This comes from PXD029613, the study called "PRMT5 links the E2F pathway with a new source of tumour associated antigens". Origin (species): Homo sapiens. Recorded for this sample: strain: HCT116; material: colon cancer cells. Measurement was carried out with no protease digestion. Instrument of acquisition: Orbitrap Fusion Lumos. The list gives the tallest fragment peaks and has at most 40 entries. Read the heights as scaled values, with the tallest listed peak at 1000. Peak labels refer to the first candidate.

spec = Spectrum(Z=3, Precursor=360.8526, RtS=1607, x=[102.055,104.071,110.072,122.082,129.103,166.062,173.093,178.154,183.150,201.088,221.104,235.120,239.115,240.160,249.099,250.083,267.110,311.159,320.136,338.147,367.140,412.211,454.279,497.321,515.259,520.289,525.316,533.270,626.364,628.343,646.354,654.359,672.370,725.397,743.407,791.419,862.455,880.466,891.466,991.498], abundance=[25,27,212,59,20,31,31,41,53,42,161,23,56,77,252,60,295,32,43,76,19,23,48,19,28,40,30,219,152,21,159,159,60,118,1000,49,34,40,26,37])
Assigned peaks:
102.055	imm(E)
110.072	imm(H)
173.093	a2
201.088	b2
235.120	int. HP
239.115	int. EH-CO
249.099	int. EH-H2O
267.110	int. EH
320.136	b3-H2O
338.147	b3
454.279	int. PLSR
515.259	y5-H2O
525.316	int. PLSRA
533.270	y5
628.343	y6-H2O
646.354	y6
654.359	int. PLSRAE
725.397	y7-H2O
743.407	y7
791.419	b7
862.455	b8
880.466	y8
991.498	b9
Candidate peptides:
1. AEHPLSRAEA - 0.99
PTMs: none
Elemental formula: C45H73N15O16
Calculated mass: 1079.5360 Da
Matched intensity: 77%
Cleavages seen: 7 of 9
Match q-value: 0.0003
Source protein: Nucleolar pre-ribosomal-associated protein 1 (URB1, O60287)